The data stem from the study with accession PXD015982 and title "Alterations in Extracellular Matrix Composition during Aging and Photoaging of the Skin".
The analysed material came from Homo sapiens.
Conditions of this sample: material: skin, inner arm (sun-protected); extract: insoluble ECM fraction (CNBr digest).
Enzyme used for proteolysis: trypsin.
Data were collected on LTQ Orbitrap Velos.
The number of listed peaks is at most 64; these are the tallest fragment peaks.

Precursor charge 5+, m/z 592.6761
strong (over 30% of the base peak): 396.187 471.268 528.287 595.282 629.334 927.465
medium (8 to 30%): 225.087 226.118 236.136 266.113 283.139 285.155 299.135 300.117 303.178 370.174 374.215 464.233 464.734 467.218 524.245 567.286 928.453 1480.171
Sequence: GPP[+15.9949]GAAGAP[+15.9949]GPQGFQGPAGEP[+15.9949]GEP[+15.9949]GQTGPAGAR
Confidence: 30%
Fragment matches: {"226.12": "internal-PQ", "236.14": "y(5)++", "283.14": "internal-GPQ", "299.14": "internal-P[+15.9949]GQ", "300.12": "internal-GEP[+15.9949]", "303.18": "y(3)", "370.17": "internal-P[+15.9949]GAAG", "374.22": "y(4)", "396.19": "b(5)", "464.23": "y(10)++", "464.73": "y(10)++ iso1", "467.22": "b(6)", "471.27": "y(5)", "524.25": "b(7)", "528.29": "y(6)", "567.29": "a(8)", "595.28": "b(8)", "629.33": "y(7)", "927.47": "y(10)", "1480.17": "prec++"}